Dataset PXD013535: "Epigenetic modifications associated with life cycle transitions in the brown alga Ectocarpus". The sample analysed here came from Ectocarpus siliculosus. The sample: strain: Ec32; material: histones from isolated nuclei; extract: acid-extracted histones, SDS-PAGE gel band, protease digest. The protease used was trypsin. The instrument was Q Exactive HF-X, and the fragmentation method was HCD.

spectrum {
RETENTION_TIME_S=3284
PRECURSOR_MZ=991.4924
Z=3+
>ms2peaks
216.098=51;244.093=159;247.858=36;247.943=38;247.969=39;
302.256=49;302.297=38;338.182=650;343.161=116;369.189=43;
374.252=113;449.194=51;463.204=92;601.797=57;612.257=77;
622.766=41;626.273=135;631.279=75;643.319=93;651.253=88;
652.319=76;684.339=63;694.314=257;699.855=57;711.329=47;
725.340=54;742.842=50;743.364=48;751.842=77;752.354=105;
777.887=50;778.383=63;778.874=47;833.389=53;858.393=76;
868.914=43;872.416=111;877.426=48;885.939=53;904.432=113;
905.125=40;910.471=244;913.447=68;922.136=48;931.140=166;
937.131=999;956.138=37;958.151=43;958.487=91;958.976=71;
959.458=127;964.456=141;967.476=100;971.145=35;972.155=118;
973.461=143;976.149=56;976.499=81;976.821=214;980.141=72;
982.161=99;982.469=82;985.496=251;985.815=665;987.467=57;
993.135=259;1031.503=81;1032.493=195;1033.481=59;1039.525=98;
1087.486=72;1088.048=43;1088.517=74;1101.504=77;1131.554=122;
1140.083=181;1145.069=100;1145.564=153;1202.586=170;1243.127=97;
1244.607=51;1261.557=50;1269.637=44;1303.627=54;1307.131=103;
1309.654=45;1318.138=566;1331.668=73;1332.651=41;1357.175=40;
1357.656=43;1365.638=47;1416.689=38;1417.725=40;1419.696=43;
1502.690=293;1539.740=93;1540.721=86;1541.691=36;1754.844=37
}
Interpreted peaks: 338.182 y2; 694.314 y6; 778.874 y14^2; 885.939 y16^2; 967.476 y17^2; 1031.503 y18^2; 1088.048 y19^2; 1145.069 y20^2; 244.093 b2; 343.161 b3; 684.339 b6; 1039.525 b9; 1202.586 b10; 601.797 b10^2; 1303.627 b11; 652.319 b11^2; 877.426 b15^2; 1140.083 b20^2; 1318.138 b24^2; 833.389 y7-NH3; 904.432 y8-NH3; 1032.493 y9-NH3; 1131.554 y10-NH3; 1365.638 y12-NH3; 1539.740 y14-NH3; 1243.127 y22-NH3^2; 1307.131 y23-NH3^2; 643.319 b11-H2O^2; 699.855 b12-H2O^2; 743.364 b13-H2O^2; 868.914 b15-NH3^2; 216.098 a2; 985.496 prec-H2O^3; 985.815 prec-NH3^3; 1145.564 y20^2 13C
Hits:
  NEVQGRNIQYTISSYAVQARPSGDRY 0.90
Formula: C127H198N40O43; Mass error: +0.6 ppm; Bond coverage: 12 of 25; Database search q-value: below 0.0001; Measured neutral mass: 2971.455 Da